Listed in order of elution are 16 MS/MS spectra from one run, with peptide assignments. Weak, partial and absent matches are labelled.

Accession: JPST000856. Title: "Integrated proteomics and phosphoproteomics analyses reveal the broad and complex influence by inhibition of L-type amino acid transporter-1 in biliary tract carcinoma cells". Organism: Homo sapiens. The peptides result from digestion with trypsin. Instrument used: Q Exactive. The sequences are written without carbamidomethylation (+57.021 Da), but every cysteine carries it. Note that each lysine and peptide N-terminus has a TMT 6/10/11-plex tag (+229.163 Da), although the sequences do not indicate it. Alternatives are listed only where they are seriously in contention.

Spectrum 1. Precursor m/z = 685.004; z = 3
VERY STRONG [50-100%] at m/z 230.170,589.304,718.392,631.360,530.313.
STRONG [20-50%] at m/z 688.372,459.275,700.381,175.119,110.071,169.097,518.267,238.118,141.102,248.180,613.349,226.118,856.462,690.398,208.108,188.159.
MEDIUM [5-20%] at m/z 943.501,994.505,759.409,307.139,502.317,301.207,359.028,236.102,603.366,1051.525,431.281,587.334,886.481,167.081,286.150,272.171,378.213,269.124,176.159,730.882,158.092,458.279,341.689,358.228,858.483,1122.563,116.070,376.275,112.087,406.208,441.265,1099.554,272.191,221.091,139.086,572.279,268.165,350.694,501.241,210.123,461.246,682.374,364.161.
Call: AGTATSPAGSS[Phospho]PAVAGGTQR [highly likely] or AGTATSPAGS[Phospho]SPAVAGGTQR [less likely]
Localization is not certain.
Modified residues: phosphorylation on S11 | Taxon: Homo sapiens
Marked peaks, taking the likeliest candidate: 112.087 is imm(R-NH3), 141.102 is PA-CO internal, 158.092 is y1-NH3, 169.097 is PA internal, 175.119 is y1, 226.118 is PAG internal, 230.170 is whole tag, 268.165 is PAV internal, 286.150 is y2-NH3, 301.207 is b1, 358.228 is b2, 431.281 is a3, 441.265 is b3-H2O, 459.275 is b3, 461.246 is y4, 501.241 is y5-NH3, 502.317 is a4, 518.267 is y5, 530.313 is b4, 572.279 is y6-NH3, 589.304 is y6, 603.366 is a5, 613.349 is b5-H2O, 631.360 is b5, 688.372 is y7, 690.398 is a6, 700.381 is b6-H2O, 718.392 is b6, 759.409 is y8, 856.462 is y9, 858.483 is a8, 886.481 is b8, 943.501 is b9, 1099.554 is b11-H3PO4

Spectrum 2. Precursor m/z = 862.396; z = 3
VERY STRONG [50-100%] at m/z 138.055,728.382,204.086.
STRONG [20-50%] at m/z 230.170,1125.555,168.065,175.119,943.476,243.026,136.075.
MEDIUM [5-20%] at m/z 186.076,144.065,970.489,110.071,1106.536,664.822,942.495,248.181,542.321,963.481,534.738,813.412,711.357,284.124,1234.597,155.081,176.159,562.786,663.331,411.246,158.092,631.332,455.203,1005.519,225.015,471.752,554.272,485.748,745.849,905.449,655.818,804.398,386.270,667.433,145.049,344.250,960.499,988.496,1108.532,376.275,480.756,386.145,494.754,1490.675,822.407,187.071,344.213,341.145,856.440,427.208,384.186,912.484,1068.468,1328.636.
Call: RSS[Phospho]AGGGGEPGEGAYSQPGYHVR [about even] or RS[Phospho]SAGGGGEPGEGAYSQPGYHVR [about even]
Localization is not certain.
Taxon: Homo sapiens
Marked peaks, taking the likeliest candidate: 110.071 is imm(H), 136.075 is imm(Y), 158.092 is y1-NH3, 175.119 is y1, 230.170 is whole tag, 284.124 is GEP internal, 341.145 is GGEP internal, 386.270 is b1, 411.246 is y3, 455.203 is PGYH internal, 485.748 is b9-H3PO4++, 534.738 is b9++, 542.321 is b3-H3PO4, 554.272 is PGYHV internal, 562.786 is b11-H3PO4++, 631.332 is y5, 655.818 is b13-H3PO4++, 711.357 is y6-NH3, 728.382 is y6, 856.440 is y7, 943.476 is y8, 970.489 is b9-H3PO4, 1068.468 is b9, 1106.536 is y9, 1234.597 is y11

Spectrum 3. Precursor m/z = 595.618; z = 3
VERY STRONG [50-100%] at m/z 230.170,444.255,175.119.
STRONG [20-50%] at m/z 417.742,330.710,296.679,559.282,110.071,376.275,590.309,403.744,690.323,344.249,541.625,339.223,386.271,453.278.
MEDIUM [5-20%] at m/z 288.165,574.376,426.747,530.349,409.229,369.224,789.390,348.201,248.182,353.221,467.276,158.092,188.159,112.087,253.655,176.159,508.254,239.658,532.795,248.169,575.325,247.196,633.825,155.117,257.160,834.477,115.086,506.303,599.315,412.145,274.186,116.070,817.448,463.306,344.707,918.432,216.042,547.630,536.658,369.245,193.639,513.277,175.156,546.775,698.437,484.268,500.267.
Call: RHS[Phospho]LEVM[Oxidation]NSMVR selected as M+1 [less likely]
Marked peaks: 110.071 is imm(H), 112.087 is imm(R-NH3), 158.092 is y1-NH3, 175.119 is y1, 193.639 is b1++, 230.170 is whole tag, 253.655 is b2-NH3++, 257.160 is y2-NH3, 274.186 is y2, 296.679 is b3-H3PO4++, 353.221 is b4-H3PO4++, 386.271 is b1, 417.742 is b5-H3PO4++, 467.276 is b6-H3PO4++, 506.303 is b2-NH3, 690.323 is b3, 834.477 is b5-H3PO4

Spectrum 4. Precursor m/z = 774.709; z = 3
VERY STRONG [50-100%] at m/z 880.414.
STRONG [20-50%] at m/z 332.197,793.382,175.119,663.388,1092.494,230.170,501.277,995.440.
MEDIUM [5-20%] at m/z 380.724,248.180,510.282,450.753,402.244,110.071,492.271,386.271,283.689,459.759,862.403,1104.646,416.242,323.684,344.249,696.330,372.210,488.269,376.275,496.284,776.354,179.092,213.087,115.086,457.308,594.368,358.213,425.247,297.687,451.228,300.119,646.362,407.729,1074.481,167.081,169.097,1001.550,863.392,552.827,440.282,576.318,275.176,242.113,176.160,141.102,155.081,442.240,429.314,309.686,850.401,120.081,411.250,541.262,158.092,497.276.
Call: RAHS[Phospho]PASTLPNSPGSTFER selected as M+1 [almost certain]
Modified residues: phosphorylation on S4 | Taxon: Homo sapiens
Marked peaks: 110.071 is imm(H), 120.081 is imm(F), 141.102 is PA-CO internal, 155.081 is PG internal, 158.092 is y1-NH3, 169.097 is PA internal, 175.119 is y1, 230.170 is whole tag, 242.113 is SPG internal, 297.687 is b3++, 332.197 is b4-H3PO4++, 380.724 is b5-H3PO4++, 386.271 is b1, 416.242 is b6-H3PO4++, 429.314 is a2, 440.282 is b2-NH3, 451.228 is y3, 457.308 is b2, 459.759 is b7-H3PO4++, 510.282 is b8-H3PO4++, 594.368 is b3, 663.388 is b4-H3PO4, 696.330 is y6, 776.354 is y7-NH3, 793.382 is y7, 862.403 is y8-H2O, 863.392 is y8-NH3, 880.414 is y8, 1074.481 is y10-NH3

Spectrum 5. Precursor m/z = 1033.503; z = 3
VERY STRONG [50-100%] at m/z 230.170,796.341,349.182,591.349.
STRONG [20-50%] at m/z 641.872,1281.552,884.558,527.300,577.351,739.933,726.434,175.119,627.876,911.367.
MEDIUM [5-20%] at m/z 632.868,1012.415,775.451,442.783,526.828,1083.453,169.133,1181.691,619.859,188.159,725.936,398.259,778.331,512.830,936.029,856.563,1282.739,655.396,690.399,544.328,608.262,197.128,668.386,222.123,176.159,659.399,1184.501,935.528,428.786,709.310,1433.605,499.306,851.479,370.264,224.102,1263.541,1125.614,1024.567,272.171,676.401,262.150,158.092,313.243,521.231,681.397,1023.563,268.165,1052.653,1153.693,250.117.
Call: PAEKPAETPVATS[Phospho]PTATDSTSGDSSR [highly likely] or PAEKPAETPVAT[Phospho]SPTATDSTSGDSSR [less likely]
Localization is not certain.
Modified residues: phosphorylation on S13 | Taxon: Homo sapiens
Marked peaks, taking the likeliest candidate: 158.092 is y1-NH3, 169.133 is PV-CO internal, 175.119 is y1, 197.128 is PV internal, 230.170 is whole tag, 262.150 is y2, 268.165 is PVA internal, 349.182 is y3, 370.264 is a2, 398.259 is b2, 442.783 is b4++, 499.306 is a3, 521.231 is y5, 526.828 is b6++, 527.300 is b3, 591.349 is b7++, 608.262 is y6, 632.868 is b8-H2O++, 641.872 is b8++, 655.396 is AEKP internal, 681.397 is b9-H2O++, 690.399 is b9++, 709.310 is y7, 739.933 is b10++, 775.451 is b11++, 778.331 is y8-H2O, 796.341 is y8, 856.563 is a4, 884.558 is b4, 911.367 is y9, 1012.415 is y10, 1052.653 is b6, 1083.453 is y11, 1153.693 is a7, 1181.691 is b7, 1184.501 is y12, 1263.541 is y13-H2O, 1281.552 is y13, 1282.739 is b8

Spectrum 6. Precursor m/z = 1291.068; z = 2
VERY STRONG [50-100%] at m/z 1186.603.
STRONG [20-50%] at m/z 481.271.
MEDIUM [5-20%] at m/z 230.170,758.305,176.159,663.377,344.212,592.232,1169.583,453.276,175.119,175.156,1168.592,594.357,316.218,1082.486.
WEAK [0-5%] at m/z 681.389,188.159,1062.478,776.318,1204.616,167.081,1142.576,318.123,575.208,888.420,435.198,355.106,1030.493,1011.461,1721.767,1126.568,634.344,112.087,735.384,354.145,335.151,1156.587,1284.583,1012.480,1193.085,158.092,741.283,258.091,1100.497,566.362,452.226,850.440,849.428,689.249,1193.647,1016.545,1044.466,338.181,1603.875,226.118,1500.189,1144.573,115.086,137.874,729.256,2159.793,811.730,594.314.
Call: NHLS[Phospho]PQQGGAT[Phospho]PQVPSPCCR selected as M+1 [more likely than not] or NHLSPQQGGAT[Phospho]PQVPS[Phospho]PCCR selected as M+1 [less likely] or NHLS[Phospho]PQQGGATPQVPS[Phospho]PCCR selected as M+1 [less likely]
Localization is not certain.
Taxon: Homo sapiens
Marked peaks, taking the likeliest candidate: 112.087 is imm(R-NH3), 158.092 is y1-NH3, 175.119 is y1, 230.170 is whole tag, 316.218 is a1, 318.123 is y2-NH3, 335.151 is y2, 344.212 is b1, 453.276 is a2, 481.271 is b2, 566.362 is a3, 575.208 is y4-NH3, 592.232 is y4, 594.357 is b3, 663.377 is b4-H3PO4, 758.305 is y6-H2O, 776.318 is y6, 1016.545 is b7-H3PO4, 1082.486 is y9-H2O, 1100.497 is y9

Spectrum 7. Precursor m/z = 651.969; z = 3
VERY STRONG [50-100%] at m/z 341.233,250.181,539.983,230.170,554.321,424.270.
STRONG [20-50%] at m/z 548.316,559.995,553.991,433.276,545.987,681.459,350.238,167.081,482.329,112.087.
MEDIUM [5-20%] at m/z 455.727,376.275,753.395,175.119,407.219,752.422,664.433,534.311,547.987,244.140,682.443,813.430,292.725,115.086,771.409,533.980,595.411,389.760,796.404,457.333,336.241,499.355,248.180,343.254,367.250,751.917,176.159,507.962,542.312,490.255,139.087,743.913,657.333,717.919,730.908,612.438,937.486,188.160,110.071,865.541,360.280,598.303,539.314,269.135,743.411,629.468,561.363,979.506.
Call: LRLS[Phospho]PS[Phospho]PTSQRS[Phospho]R [more likely than not] or LRLS[Phospho]PS[Phospho]PTS[Phospho]QRSR [less likely]
Localization is not certain.
Taxon: Homo sapiens
Marked peaks, taking the likeliest candidate: 112.087 is imm(R-NH3), 175.119 is y1, 230.170 is whole tag, 244.140 is y2-H3PO4, 250.181 is b2++, 341.233 is b4-H3PO4++, 343.254 is b1, 389.760 is b5-H3PO4++, 407.219 is y7-H3PO4++, 482.329 is b2-NH3, 499.355 is b2, 595.411 is b3-NH3, 612.438 is b3, 681.459 is b4-H3PO4, 813.430 is y7-H3PO4

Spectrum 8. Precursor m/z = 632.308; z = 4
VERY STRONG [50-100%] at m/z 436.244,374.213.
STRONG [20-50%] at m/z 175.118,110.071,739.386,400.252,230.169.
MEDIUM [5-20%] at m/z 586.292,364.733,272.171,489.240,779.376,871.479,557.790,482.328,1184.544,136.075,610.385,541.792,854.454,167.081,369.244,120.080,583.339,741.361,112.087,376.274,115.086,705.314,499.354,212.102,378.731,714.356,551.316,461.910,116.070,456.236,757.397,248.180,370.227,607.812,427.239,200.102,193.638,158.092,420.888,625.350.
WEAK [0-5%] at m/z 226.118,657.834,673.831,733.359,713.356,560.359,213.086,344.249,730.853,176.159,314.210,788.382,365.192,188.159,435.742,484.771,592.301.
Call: RLQEDPNYS[Phospho]PQRFPN[Deamidated]AQR [highly likely]
Modified residues: phosphorylation on S9 and deamidation on N15 | Taxon: Homo sapiens
Marked peaks: 112.087 is imm(R-NH3), 120.080 is imm(F), 136.075 is imm(Y), 158.092 is y1-NH3, 175.118 is y1, 193.638 is b1++, 200.102 is AQ internal, 212.102 is PN internal, 213.086 is DP internal, 226.118 is PQ internal, 230.169 is whole tag, 314.210 is b3++, 374.213 is y3, 378.731 is b4++, 427.239 is b5-H2O++, 436.244 is b5++, 482.328 is b2-NH3, 484.771 is b6++, 489.240 is y4, 499.354 is b2, 541.792 is b7++, 557.790 is y9++, 586.292 is y5, 592.301 is y10-H3PO4++, 607.812 is p-H3PO4++++, 610.385 is b3-NH3, 657.834 is b9-H3PO4++, 673.831 is y11-H3PO4++, 730.853 is y12-H3PO4++, 733.359 is y6, 741.361 is PQRFPN[Deamidated] internal, 779.376 is y13-H3PO4++, 854.454 is b5-NH3, 871.479 is b5

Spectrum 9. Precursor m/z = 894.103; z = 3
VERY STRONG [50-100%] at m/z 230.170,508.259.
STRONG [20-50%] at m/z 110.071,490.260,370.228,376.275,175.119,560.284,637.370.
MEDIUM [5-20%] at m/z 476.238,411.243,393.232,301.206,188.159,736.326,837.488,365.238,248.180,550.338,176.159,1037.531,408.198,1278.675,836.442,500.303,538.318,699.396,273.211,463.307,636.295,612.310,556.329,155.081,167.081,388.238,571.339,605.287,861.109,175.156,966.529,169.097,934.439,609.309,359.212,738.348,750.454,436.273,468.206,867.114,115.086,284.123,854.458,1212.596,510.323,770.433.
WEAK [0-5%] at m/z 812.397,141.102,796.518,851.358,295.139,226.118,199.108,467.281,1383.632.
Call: YN[Deamidated]T[Phospho]EGRVSPSPSQESLSSSK selected as M+1 [highly likely]
Modified residues: deamidation on N2 and phosphorylation on T3 | Taxon: Homo sapiens
Marked peaks: 230.170 is whole tag, 365.238 is a1, 376.275 is y1, 393.232 is b1, 463.307 is y2, 508.259 is b2, 550.338 is y3, 560.284 is b8-H3PO4++, 637.370 is y4, 750.454 is y5, 837.488 is y6, 861.109 is p-H3PO4+++, 966.529 is y7, 1037.531 is y18-H3PO4++, 1278.675 is y10

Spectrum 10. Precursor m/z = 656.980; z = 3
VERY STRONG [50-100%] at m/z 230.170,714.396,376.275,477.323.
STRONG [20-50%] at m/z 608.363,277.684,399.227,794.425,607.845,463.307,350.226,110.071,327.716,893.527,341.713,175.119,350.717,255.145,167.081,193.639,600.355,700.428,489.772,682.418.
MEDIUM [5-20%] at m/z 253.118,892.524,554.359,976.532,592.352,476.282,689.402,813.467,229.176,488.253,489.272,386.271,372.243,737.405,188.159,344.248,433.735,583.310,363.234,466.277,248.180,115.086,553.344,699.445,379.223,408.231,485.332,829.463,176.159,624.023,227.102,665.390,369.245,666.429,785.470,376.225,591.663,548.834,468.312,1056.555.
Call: RVS[Phospho]QN[Deamidated]S[Phospho]LGEMTK [highly likely]
Modified residues: phosphorylation on S3, deamidation on N5 and phosphorylation on S6 | Taxon: Homo sapiens
Marked peaks: 193.639 is b1++, 230.170 is whole tag, 277.684 is b3-H3PO4++, 341.713 is b4-H3PO4++, 376.275 is y1, 386.271 is b1, 399.227 is b5-H3PO4++, 468.312 is b2-NH3, 477.323 is y2, 554.359 is b3-H3PO4, 608.363 is y3, 682.418 is b4-H3PO4, 737.405 is y4, 794.425 is y5, 976.532 is y7-H3PO4

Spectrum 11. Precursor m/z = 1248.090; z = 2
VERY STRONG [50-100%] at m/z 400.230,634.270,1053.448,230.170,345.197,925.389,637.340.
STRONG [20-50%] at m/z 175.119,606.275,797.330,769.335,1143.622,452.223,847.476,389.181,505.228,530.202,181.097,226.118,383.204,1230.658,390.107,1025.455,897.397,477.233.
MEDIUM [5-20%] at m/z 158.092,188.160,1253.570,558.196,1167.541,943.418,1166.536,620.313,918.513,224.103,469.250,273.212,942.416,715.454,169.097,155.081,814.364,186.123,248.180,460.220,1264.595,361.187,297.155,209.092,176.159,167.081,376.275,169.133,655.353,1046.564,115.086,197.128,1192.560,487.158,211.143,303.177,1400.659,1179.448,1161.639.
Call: DCEYQQISPGAAPLPAS[Phospho]PGAR selected as M+1 [almost certain]
Modified residues: phosphorylation on S17 | Taxon: Homo sapiens
Marked peaks: 155.081 is PG internal, 158.092 is y1-NH3, 169.097 is AP internal, 175.119 is y1, 211.143 is PL internal, 226.118 is PGA internal, 230.170 is whole tag, 297.155 is PGAA internal, 303.177 is y3, 345.197 is b1, 383.204 is y4-NH3, 400.230 is y4, 469.250 is y5-H3PO4, 477.233 is a2, 505.228 is b2, 606.275 is a3, 634.270 is b3, 637.340 is y7-H3PO4, 769.335 is a4, 797.330 is b4, 847.476 is y9-H3PO4, 897.397 is a5, 918.513 is y10-H3PO4, 925.389 is b5, 1025.455 is a6, 1046.564 is y12-H3PO4, 1053.448 is b6, 1143.622 is y13-H3PO4, 1166.536 is b7, 1167.541 is b7 isotope, 1230.658 is y14-H3PO4, 1253.570 is b8

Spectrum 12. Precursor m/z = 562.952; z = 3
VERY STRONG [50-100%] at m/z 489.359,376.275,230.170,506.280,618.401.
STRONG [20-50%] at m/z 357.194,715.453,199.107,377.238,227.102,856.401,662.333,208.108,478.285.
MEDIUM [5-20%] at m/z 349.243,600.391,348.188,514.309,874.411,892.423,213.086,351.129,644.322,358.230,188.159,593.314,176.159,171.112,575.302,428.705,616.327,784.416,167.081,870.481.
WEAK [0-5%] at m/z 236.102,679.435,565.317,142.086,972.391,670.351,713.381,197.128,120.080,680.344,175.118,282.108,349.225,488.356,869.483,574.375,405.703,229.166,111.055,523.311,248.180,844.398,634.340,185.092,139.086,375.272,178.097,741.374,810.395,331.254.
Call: FESS[Phospho]PDPELK [almost certain]
Modified residues: phosphorylation on S4 | Taxon: Homo sapiens
Marked peaks: 120.080 is imm(F), 185.092 is PD-CO internal, 199.107 is PE-CO internal, 213.086 is PD internal, 227.102 is PE internal, 230.170 is whole tag, 349.225 is y4-H2O++, 349.243 is a1, 358.230 is y4++, 376.275 is y1, 377.238 is b1, 478.285 is a2, 489.359 is y2, 506.280 is b2, 565.317 is a3, 575.302 is b3-H2O, 593.314 is b3, 600.391 is y3-H2O, 618.401 is y3, 662.333 is b4-H3PO4, 715.453 is y4, 874.411 is b6-H3PO4, 972.391 is b6

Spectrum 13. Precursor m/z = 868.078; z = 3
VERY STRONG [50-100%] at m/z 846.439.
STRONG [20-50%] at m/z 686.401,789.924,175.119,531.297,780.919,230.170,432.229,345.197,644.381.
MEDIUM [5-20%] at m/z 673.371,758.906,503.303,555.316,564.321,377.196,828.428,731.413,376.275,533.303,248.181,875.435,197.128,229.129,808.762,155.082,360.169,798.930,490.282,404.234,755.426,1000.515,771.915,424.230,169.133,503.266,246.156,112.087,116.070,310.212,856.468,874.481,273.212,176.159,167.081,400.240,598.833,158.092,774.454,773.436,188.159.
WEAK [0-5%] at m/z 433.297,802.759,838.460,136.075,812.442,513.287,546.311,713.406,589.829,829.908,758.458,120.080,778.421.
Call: N[Deamidated]S[Phospho]VLSDPGLDS[Phospho]PRTSPVIMAR [highly likely]
Modified residues: deamidation on N1, phosphorylation on S2 and phosphorylation on S11 | Taxon: Homo sapiens
Marked peaks: 112.087 is imm(R-NH3), 158.092 is y1-NH3, 175.119 is y1, 229.129 is y2-NH3, 230.170 is whole tag, 246.156 is y2, 310.212 is PVI internal, 345.197 is b1, 360.169 is y3-NH3, 377.196 is y3, 490.282 is y4, 513.287 is b3-H3PO4, 555.316 is y10-H2O++, 564.321 is y10++, 598.833 is y11-H3PO4++, 686.401 is y6, 713.406 is b5-H3PO4, 755.426 is y7-H2O, 773.436 is y7, 789.924 is y15-H3PO4++, 828.428 is b6-H3PO4, 829.908 is y15-H2O++, 856.468 is y8-H2O, 874.481 is y8

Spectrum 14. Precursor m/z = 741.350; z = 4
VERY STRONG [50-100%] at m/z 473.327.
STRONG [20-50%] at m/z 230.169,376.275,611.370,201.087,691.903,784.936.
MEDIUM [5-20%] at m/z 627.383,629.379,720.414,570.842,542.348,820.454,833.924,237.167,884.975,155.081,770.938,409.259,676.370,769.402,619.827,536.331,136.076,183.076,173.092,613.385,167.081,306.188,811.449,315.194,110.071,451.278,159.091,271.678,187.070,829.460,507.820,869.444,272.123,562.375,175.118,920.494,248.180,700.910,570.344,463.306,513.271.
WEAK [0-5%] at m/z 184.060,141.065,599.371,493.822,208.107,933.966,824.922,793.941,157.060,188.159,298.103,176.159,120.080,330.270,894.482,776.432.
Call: SSKAS[Phospho]LGS[Phospho]LEGEAEAEASS[Phospho]PK [about even] or SS[Phospho]KASLGS[Phospho]LEGEAEAEASS[Phospho]PK [less likely] or S[Phospho]SKASLGS[Phospho]LEGEAEAEASS[Phospho]PK [less likely]
Localization is not certain.
Taxon: Homo sapiens
Marked peaks, taking the likeliest candidate: 230.169 is whole tag, 237.167 is y2++, 271.678 is y3-H3PO4++, 272.123 is AEA internal, 315.194 is y4-H3PO4++, 376.275 is y1, 451.278 is b5-H3PO4++, 473.327 is y2, 507.820 is b6-H3PO4++, 536.331 is b7-H3PO4++, 542.348 is y3-H3PO4, 619.827 is b8-H3PO4++, 629.379 is y4-H3PO4, 676.370 is b9-H3PO4++, 769.402 is b11-H3PO4++, 829.460 is y6-H3PO4, 833.924 is b12-H3PO4++, 869.444 is b13-H3PO4++, 933.966 is b14-H3PO4++

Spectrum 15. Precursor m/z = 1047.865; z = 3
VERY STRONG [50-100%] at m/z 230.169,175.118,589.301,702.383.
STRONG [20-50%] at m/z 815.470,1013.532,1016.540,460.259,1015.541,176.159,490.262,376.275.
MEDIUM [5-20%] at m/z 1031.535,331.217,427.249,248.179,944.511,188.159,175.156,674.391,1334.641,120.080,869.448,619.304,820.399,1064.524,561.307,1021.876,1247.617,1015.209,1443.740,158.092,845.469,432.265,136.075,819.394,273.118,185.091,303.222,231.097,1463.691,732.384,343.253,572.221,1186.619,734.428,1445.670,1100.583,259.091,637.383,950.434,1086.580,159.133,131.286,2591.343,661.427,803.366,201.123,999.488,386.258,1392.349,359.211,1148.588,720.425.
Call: TEELIESPKLES[Phospho]SEGEIIQ[Deamidated]TVDR [highly likely]
Modified residues: phosphorylation on S12 and deamidation on Q19 | Taxon: Homo sapiens
Marked peaks: 158.092 is y1-NH3, 175.118 is y1, 185.091 is SP internal, 201.123 is TV internal, 230.169 is whole tag, 231.097 is Q[Deamidated]T internal, 259.091 is EE internal, 273.118 is y2-NH3, 303.222 is a1, 331.217 is b1, 432.265 is a2, 460.259 is b2, 490.262 is y4, 561.307 is a3, 589.301 is b3, 619.304 is y5, 674.391 is a4, 702.383 is b4, 732.384 is y6, 734.428 is b9-H2O++, 815.470 is b5, 845.469 is y7, 944.511 is b6, 1013.532 is b7-H2O, 1015.209 is p-H3PO4+++, 1015.541 is p-H3PO4+++ isotope, 1031.535 is b7, 1247.617 is y11, 1445.670 is y13-H3PO4

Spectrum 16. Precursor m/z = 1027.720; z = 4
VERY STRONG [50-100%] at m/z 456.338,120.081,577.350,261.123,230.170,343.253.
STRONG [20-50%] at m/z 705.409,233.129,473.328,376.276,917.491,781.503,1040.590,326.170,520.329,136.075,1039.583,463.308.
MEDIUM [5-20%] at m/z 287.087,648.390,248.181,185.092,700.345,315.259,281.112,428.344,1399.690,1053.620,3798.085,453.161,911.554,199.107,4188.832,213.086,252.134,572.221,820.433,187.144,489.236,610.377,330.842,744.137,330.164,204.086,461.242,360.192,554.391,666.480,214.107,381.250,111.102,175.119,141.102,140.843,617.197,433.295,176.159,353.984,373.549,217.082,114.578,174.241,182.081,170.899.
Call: LIPLDEECSM[Oxidation]DET[Phospho]PYVETLEPGGSGGSPDGAGGSK selected as M+2 [less likely] or LIPLDEECSM[Oxidation]DETPYVETLEPGGSGGS[Phospho]PDGAGGSK selected as M+2 [less likely] or LIPLDEECS[Phospho]M[Oxidation]DETPYVETLEPGGSGGSPDGAGGSK selected as M+2 [less likely] or LIPLDEECSM[Oxidation]DETPYVETLEPGGS[Phospho]GGSPDGAGGSK selected as M+2 [less likely]
Localization is not certain.
Marked peaks, taking the likeliest candidate: 136.075 is imm(Y), 185.092 is SP internal, 213.086 is PD internal, 230.170 is whole tag, 233.129 is PY-CO internal, 261.123 is PY internal, 315.259 is a1, 326.170 is PLD internal, 330.164 is VET internal, 343.253 is b1, 360.192 is PYV internal, 376.276 is y1, 428.344 is a2, 456.338 is b2, 463.308 is y2, 489.236 is PYVE internal, 520.329 is y3, 577.350 is y4, 648.390 is y5, 666.480 is b4, 705.409 is y6, 781.503 is b5, 820.433 is y7, 917.491 is y8, 1039.583 is b7, 1040.590 is b7 isotope